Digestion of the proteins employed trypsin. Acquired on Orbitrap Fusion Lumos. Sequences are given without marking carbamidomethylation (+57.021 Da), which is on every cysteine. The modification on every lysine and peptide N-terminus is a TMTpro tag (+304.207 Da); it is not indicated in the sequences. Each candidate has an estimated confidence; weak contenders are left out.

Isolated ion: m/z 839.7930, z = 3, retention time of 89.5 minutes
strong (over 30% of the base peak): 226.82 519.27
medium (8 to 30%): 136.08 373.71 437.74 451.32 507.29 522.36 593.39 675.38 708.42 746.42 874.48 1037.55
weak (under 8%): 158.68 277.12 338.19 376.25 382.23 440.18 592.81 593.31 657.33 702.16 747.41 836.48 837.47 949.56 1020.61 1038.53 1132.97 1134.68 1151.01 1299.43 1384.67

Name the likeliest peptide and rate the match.
AMPAAQYFEAIALQDAAK [99%]

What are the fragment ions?
ion	m/z
immonium Y	136.08
b1	376.25
internal-YFE	440.18
y1	451.32
b2	507.29
y2	522.36
y3	593.39
b4	675.38
y4	708.42
b5	746.42
y5	836.48
b6	874.48
y6	949.56
y7	1020.61
b7	1037.55
b10	1384.67

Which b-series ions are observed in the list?
b1, b2, b4, b5, b6, b7 and b10.